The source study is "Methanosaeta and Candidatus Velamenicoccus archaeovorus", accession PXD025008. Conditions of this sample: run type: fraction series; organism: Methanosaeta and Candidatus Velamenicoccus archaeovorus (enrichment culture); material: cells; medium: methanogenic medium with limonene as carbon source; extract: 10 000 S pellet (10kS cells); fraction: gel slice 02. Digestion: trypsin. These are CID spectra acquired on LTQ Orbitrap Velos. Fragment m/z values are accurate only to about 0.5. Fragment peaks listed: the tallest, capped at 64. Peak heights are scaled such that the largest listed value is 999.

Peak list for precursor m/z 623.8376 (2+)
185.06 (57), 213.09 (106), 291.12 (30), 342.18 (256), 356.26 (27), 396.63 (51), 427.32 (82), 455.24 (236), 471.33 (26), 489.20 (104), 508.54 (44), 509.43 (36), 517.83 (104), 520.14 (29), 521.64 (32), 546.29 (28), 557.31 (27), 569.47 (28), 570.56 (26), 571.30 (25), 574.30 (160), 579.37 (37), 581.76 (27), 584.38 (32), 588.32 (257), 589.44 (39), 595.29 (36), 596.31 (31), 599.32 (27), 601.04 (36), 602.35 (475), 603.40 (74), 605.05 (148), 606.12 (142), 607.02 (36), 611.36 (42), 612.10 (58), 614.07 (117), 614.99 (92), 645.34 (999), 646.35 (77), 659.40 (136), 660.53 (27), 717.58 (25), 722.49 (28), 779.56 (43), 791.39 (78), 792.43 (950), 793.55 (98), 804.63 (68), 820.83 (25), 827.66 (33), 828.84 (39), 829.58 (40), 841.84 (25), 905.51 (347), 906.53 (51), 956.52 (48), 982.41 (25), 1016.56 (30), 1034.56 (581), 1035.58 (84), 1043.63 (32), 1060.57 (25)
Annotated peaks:
* 291.12 = y3
* 588.32 = y6
* 645.34 = y7
* 792.43 = y8
* 905.51 = y9
* 1034.56 = y10
* 517.83 = y10^2
* 213.09 = b2
* 342.18 = b3
* 455.24 = b4
* 602.35 = b5
* 659.40 = b6
* 956.52 = b9
* 1043.63 = b10
* 571.30 = y6-NH3
* 1016.56 = y10-H2O
* 584.38 = b5-H2O
* 427.32 = a4
* 574.30 = y11^2 or a5
* 589.44 = y6 iso1
* 603.40 = b5 iso1
* 646.35 = y7 iso1
* 660.53 = b6 iso1
* 793.55 = y8 iso1
* 906.53 = y9 iso1
* 1035.58 = y10 iso1
Best candidate: VIEIFGPEASGK
Assignment confidence: 99%
Modified residues: none | Calculated monoisotopic mass: 1245.6605 Da | Precursor error: +0.1 ppm | Intensity explained: 75% | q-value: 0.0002 | Observed mass: 1245.661 Da